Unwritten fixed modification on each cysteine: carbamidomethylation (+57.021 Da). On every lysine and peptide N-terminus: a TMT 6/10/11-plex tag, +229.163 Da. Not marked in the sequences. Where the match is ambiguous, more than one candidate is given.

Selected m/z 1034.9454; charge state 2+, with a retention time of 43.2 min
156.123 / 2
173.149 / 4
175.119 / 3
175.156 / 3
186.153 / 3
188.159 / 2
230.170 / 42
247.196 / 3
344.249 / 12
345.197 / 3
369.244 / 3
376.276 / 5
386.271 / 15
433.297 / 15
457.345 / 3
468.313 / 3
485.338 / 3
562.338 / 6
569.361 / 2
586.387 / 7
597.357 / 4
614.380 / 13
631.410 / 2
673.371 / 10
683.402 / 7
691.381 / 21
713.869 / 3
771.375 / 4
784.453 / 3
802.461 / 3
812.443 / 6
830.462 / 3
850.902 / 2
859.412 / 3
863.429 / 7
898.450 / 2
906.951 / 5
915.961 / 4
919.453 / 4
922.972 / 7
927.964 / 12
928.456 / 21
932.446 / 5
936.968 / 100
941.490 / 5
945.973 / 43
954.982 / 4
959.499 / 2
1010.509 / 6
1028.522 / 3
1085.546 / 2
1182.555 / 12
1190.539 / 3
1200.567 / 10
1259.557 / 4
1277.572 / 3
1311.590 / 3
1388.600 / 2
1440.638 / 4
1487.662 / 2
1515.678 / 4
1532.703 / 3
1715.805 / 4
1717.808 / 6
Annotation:
mz,ion
376.276,y_1 +K
433.297,y_2 +G
562.338,y_3 +E
691.381,y_4 +E
863.429,y_6 +GD
386.271,b_1 +R
485.338,b_2 +V
614.380,b_3 +E
673.371,y_4-H2O
932.446,y_7-H3PO4
1190.539,y_9-H3PO4
468.313,b_2-NH3
597.357,b_3-NH3
683.402,b_4-H3PO4
812.443,b_5-H3PO4
941.490,b_6-H3PO4
457.345,a_2
586.387,a_3
230.170,intact tag
Rank 1: RVES(+79.97)EES(+79.97)GDEEGK (prob. 99%)
Calculated monoisotopic mass: 2067.8805 Da; Precursor error: -2.0 ppm; Backbone bonds with an ion: 8 of 12; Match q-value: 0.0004; Source protein: Protein phosphatase 1 regulatory subunit 7 (PPP1R7, Q15435); Order taken from the database: S4-S7, G8-D9

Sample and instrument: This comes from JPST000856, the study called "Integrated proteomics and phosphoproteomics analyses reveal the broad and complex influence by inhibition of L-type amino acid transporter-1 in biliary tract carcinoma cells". The sample was taken from Homo sapiens. Sample conditions: strain: KKU-055; material: biliary tract cancer cells; extract: IMAC phosphopeptide enrichment. Cleaved with trypsin. Spectra from Q Exactive.